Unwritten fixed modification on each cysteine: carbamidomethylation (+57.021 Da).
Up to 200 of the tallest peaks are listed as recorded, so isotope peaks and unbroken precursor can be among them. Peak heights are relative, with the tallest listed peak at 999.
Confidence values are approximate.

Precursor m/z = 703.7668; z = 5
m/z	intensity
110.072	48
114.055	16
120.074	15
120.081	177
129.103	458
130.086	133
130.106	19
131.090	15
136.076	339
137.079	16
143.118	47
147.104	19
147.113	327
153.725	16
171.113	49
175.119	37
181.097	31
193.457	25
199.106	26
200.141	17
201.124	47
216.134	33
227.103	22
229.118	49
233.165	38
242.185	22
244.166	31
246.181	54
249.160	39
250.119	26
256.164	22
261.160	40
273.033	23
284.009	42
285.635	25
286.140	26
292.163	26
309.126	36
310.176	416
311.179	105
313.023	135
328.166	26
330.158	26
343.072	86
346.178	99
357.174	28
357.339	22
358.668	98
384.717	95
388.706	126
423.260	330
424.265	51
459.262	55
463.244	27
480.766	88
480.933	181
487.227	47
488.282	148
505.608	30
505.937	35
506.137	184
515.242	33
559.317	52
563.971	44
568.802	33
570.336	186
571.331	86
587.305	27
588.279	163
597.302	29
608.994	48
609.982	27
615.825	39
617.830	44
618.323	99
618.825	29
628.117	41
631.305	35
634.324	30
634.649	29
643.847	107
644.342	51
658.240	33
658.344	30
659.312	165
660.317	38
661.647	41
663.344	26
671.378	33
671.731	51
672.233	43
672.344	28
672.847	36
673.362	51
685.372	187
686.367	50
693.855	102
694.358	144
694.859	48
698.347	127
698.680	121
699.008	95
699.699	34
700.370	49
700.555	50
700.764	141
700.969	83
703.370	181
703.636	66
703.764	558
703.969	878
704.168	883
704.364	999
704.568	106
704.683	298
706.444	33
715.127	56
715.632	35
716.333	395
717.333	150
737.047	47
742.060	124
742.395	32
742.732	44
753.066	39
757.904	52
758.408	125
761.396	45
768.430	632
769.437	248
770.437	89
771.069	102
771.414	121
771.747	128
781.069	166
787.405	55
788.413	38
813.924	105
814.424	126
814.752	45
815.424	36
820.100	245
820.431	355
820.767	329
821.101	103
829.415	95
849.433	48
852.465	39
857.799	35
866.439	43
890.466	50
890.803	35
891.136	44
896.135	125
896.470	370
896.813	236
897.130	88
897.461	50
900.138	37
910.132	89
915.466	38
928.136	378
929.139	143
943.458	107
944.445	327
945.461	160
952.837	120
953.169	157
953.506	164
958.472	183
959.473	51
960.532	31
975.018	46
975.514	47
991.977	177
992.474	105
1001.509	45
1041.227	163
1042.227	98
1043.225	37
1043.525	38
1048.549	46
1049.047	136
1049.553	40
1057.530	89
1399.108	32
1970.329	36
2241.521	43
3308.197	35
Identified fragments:
704.364 p^5 3rd isotope
704.168 p^5 2nd isotope
703.969 p^5 isotope
703.764 p^5
716.333 b7
896.470 y23^3 isotope
820.431 y21^3 isotope
136.076 imm. Y
820.767 y21^3 2nd isotope
944.445 b9
820.100 y21^3
120.081 imm. F
659.312 b6
953.506 y25^3 2nd isotope
588.279 b5
953.169 y25^3 isotope
717.333 b7 isotope
488.282 y4
694.358 y12^2 isotope
896.135 y23^3
742.060 y19^3
952.837 y25^3
821.101 y21^3 3rd isotope
693.855 y12^2
771.069 y20^3
358.668 b7^2
829.415 b8
1057.530 b10
910.132 b24^3
787.405 y7
559.317 y5
757.904 y13^2
673.362 y6
700.370 p-NH3^5
694.859 y12^2 2nd isotope
487.227 b4
975.514 y17^2 isotope
975.018 y17^2
1048.549 y18^2
742.732 y19^3 2nd isotope
660.317 b6 isotope
1043.525 y9
788.413 y7 isotope
915.466 y8
175.119 y1
857.799 y22^3
505.937 y13^3 isotope
742.395 y19^3 isotope
505.608 y13^3
357.174 int AGID
286.140 int GID
330.158 b6^2
285.635 b5-H2O^2
256.164 int AAL
137.079 imm. Y isotope
Putative peptide: RESNTAGIDIFSKFSAYIKNTKQQNNAALER
How sure: 99%
Mods: none | Monoisotopic mass: 3513.7964 Da | Precursor error: +0.3 ppm | Matched intensity: 44% | Bonds covered: 20 of 30 | Source protein: Chloride intracellular channel protein 5 (CLIC5, Q9NZA1) | Protein positions: 268-298 | Measured neutral mass: 3513.798 Da | Residues the ladder does not order: R1-N4, S15-I18, N20-K22, A28-E30

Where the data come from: In terms of species, the sample is from Homo sapiens. Fragmentation technique: HCD.